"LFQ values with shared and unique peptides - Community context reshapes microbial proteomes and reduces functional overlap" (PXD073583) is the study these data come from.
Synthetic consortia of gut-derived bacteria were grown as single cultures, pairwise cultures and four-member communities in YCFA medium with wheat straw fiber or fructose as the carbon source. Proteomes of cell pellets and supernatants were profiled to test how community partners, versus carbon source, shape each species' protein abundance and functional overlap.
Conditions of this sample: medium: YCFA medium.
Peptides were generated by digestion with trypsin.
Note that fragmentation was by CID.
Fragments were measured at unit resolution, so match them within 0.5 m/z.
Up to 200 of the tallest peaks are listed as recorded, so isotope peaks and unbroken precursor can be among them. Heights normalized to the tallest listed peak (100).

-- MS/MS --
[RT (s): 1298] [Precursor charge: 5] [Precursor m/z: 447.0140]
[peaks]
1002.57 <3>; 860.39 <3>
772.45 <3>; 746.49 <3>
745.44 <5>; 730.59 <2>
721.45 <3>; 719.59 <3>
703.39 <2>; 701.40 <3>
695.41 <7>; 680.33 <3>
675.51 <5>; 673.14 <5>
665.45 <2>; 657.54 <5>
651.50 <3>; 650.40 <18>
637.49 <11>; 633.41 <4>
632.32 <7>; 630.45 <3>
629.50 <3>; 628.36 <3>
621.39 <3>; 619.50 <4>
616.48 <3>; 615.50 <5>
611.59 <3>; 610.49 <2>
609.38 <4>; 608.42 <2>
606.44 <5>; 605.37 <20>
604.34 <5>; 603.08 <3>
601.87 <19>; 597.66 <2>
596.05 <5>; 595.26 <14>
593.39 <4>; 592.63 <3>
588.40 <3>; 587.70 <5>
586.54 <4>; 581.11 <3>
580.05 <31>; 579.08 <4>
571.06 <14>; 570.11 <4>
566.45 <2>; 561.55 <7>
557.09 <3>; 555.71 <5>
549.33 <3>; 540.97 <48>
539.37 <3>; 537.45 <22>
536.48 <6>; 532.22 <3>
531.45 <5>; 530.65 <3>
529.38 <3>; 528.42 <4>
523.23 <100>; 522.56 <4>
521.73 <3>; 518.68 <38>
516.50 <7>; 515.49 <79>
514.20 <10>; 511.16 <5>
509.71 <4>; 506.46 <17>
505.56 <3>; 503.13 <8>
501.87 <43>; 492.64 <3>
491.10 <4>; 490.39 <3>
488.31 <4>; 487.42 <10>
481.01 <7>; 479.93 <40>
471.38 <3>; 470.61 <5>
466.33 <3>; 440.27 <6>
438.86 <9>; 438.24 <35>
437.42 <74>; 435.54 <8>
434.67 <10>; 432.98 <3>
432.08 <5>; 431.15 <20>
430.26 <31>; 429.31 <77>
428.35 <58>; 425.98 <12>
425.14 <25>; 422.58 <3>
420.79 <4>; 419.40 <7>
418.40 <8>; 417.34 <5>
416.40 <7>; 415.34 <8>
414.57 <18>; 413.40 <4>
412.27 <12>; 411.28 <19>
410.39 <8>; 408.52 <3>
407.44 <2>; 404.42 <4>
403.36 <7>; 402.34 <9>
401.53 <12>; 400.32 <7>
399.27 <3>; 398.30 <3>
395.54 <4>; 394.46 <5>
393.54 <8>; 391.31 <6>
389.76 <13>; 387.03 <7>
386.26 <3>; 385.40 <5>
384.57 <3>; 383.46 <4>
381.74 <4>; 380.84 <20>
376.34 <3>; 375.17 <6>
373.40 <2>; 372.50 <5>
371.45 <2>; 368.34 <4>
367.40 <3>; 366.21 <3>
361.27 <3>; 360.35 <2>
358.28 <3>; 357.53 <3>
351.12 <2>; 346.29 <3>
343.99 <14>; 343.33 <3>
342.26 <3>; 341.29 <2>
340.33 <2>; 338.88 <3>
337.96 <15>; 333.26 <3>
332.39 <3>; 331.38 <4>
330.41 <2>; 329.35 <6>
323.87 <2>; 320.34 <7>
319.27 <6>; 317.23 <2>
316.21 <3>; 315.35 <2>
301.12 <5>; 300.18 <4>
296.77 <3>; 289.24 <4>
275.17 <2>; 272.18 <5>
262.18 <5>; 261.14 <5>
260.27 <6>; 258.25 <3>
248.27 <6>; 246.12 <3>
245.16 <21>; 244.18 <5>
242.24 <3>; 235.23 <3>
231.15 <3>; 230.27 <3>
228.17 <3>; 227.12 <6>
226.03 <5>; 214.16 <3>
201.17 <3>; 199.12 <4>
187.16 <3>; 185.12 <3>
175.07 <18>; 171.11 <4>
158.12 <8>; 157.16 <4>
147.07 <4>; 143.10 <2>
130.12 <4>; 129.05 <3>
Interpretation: AAEKADDADDAEAATEEKPKR 99%
Elemental formula: C90H147N27O39; Theoretical neutral mass: 2230.0349 Da; Explained intensity: 16%; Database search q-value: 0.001; Species: Butyrivibrio fibrisolvens; Neutral mass: 2230.034 Da; Order not fixed by the main ion series: E3-A8, A14-K20
Peaks accounted for: y1 175.07 | y8(2+) 479.93 | y9(2+) 515.49 | y10(2+) 580.05 | y13(3+) 487.42 | b2 143.10 | b10(2+) 501.87 | b11(2+) 537.45 | b12(2+) 601.87 | b13(2+) 637.49